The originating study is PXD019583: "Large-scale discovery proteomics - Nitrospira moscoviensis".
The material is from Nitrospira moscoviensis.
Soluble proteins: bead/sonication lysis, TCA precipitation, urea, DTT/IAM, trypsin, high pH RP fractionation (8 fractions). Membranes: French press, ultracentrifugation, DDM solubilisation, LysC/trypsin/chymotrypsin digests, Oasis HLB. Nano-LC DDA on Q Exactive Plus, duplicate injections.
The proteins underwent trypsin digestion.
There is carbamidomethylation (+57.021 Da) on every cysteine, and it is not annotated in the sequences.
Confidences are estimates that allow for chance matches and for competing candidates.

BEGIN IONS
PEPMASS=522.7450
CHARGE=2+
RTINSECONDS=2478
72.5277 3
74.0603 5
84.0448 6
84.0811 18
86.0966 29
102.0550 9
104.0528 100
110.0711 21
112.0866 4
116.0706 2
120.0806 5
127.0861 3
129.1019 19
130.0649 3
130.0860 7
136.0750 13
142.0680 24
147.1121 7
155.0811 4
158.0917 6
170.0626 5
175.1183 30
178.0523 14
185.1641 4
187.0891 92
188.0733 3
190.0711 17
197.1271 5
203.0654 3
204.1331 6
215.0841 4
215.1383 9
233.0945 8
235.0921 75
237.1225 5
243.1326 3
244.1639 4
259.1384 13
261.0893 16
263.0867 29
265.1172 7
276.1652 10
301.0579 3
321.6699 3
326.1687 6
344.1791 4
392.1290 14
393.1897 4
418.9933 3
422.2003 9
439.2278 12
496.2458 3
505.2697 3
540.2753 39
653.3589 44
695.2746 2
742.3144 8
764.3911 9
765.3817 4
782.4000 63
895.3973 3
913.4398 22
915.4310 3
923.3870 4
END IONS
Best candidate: MMEITYTR, near certain, 99%
Formula: C44H73N11O14S2 | Calculated mass: 1043.4780 Da | Error: -2.4 ppm | Share of listed intensity explained: 66% | Backbone bonds with an ion: 7 of 7 | Source protein: DUF1579 domain-containing protein (NITMOv2_0449, A0A0K2G7H0) | Residues: 194-201 | Species: Nitrospira moscoviensis | Neutral mass: 1043.475 Da
Interpreted peaks:
104.05 Imm-M
235.09 a2
782.40 y6
653.36 y5
540.28 y4
175.12 y1
86.10 Imm-L/I
263.09 b2
913.44 y7
261.09 internal ME
392.13 b3
259.14 y2-NH3
136.08 Imm-Y
439.23 y3
276.17 y2
422.20 y3-NH3
215.14 internal IT
102.06 Imm-E
764.39 y6-H2O
233.09 internal ME-CO
265.12 internal TY
84.04 Imm-E-H2O
158.09 y1-NH3
326.17 internal EIT-H2O
237.12 internal TY-CO
197.13 internal IT-H2O
74.06 Imm-T
112.09 Imm-R-NH3
344.18 internal EIT
243.13 internal EI